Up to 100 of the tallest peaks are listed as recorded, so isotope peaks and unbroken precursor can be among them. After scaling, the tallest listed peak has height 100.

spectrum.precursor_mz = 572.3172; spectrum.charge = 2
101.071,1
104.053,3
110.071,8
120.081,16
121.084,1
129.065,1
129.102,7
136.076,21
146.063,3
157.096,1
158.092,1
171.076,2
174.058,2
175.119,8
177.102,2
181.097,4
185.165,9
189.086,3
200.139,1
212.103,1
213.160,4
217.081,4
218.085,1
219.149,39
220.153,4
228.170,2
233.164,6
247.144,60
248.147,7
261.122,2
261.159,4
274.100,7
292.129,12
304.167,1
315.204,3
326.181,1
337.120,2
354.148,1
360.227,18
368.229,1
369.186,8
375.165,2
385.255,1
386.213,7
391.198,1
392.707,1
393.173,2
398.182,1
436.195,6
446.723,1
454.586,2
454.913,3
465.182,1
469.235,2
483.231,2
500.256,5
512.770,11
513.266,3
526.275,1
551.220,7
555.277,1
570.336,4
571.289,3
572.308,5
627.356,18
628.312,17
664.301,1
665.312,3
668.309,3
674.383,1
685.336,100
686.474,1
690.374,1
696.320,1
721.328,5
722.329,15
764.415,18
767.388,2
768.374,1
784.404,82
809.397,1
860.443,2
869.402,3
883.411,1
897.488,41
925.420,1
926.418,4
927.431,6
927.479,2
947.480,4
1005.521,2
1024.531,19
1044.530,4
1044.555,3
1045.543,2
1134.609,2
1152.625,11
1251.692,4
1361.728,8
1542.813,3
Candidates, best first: {"VFIVGGANPNR": "99%"}
Molecular formula: C51H82N16O14; Error: +0.2 ppm; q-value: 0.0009; Order taken from the database: G6-A7, P9-N10
Marked peaks: 101.07 [internal GA-CO], 120.08 [Imm-F], 121.08 [Imm-F iso1], 129.07 [internal GA], 129.10 [internal VG-CO], 157.10 [internal VG], 158.09 [y(1)-NH3], 175.12 [y(1)], 185.17 [internal IV-CO], 212.10 [internal NP], 213.16 [internal IV], 219.15 [a(2)], 220.15 [a(2) iso1], 233.16 [internal FI-CO], 247.14 [b(2)], 248.15 [b(2) iso1], 261.16 [internal FI], 360.23 [b(3)], 369.19 [y(3)-NH3], 386.21 [y(3)], 392.71 [y(8)^2], 483.23 [y(4)-NH3], 500.26 [y(4)], 628.31 [y(6)], 668.31 [y(7)-NH3], 685.34 [y(7)], 784.40 [y(8)], 897.49 [y(9)], 1044.56 [y(10)]

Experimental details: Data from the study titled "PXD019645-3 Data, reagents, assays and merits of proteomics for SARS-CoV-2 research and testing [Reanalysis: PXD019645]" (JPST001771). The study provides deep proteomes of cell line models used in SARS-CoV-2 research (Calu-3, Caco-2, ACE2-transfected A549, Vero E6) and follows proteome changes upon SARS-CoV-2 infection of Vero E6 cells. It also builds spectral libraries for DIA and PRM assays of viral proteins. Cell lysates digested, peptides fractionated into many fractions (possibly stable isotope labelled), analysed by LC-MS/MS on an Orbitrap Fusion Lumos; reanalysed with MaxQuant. Sample conditions: material: cells. Protease for the digest: trypsin. These spectra were measured on Orbitrap Fusion Lumos.